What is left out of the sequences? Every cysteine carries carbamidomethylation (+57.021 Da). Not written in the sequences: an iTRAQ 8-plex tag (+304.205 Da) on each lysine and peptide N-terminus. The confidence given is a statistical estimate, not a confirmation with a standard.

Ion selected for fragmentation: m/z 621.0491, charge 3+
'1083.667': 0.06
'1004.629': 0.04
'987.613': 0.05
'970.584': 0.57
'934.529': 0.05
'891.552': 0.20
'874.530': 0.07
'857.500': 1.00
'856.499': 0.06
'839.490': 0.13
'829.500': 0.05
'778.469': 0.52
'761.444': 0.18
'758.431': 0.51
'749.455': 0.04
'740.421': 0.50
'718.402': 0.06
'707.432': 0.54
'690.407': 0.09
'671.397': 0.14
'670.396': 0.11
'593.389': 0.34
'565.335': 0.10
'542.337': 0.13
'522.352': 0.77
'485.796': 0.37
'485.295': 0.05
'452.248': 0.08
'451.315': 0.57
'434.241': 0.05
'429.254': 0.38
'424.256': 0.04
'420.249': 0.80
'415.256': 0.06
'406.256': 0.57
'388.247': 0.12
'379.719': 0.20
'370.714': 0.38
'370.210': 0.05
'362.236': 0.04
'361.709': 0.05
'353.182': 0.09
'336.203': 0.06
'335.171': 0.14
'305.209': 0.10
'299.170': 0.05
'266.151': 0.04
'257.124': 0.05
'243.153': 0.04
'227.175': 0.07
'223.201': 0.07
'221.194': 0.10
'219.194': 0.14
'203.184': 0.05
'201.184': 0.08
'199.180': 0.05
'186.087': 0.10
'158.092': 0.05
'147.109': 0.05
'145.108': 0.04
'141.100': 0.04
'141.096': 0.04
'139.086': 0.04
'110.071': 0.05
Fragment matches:
| m/z | ion |
|---|---|
| 451.32 | y1 |
| 522.35 | y2 |
| 593.39 | y3 |
| 707.43 | y4 |
| 778.47 | y5 |
| 891.55 | y6 |
| 1004.63 | y7 |
| 406.26 | b1 |
| 671.40 | b4 |
| 758.43 | b5 |
| 857.50 | b6 |
| 970.58 | b7 |
| 1083.67 | b8 |
| 690.41 | y4-NH3 |
| 761.44 | y5-NH3 |
| 874.53 | y6-NH3 |
| 987.61 | y7-NH3 |
| 485.30 | b2-H2O |
| 740.42 | b5-H2O |
| 839.49 | b6-H2O |
| 829.50 | a6 |
| 158.09 | int(AN-CO) |
| 186.09 | int(AN) |
| 199.18 | int(LL-CO) |
| 227.18 | int(LL) |
| 257.12 | int(ANA) |
| 266.15 | int(PPA) |
| 299.17 | int(LAN) |
| 353.18 | int(PPAS) |
| 452.25 | int(PPASV) |
| 565.34 | int(PPASVL) |
| 305.21 | whole tag |
Leading candidate: TPPASVLLANAAK
Probability: 0.99
Formula: C70[13C]14H145N21[15N]2O23
Calculated mass: 1860.1294 Da
Precursor error: -2.1 ppm
Backbone bonds with an ion: 10 of 12
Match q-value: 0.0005

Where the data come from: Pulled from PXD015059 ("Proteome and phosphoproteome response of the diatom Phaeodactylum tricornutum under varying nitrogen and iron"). Organism: Phaeodactylum tricornutum. Sample conditions: material: cells. Digestion of the proteins employed trypsin. Source instrument: LTQ Orbitrap Velos.